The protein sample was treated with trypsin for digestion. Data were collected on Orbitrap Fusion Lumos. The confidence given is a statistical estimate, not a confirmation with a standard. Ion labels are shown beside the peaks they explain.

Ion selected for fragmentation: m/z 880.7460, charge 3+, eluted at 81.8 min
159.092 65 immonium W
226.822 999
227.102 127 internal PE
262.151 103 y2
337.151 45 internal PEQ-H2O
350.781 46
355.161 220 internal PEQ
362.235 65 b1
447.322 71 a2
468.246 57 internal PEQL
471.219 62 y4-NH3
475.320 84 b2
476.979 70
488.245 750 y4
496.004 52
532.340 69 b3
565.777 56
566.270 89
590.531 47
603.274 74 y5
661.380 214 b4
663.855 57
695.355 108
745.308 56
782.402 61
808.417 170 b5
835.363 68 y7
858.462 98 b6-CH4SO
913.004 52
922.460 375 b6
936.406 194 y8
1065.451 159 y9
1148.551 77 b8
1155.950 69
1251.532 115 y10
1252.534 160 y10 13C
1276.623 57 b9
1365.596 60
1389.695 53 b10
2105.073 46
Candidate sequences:
  (+304.21)-GLGEM(+15.99)NPEQLWETTMDPESR: 0.99
Chemical formula: C105[13C]7H175N27[15N]2O40S2; Calculated monoisotopic mass: 2639.2168 Da; Mass error: -0.2 ppm; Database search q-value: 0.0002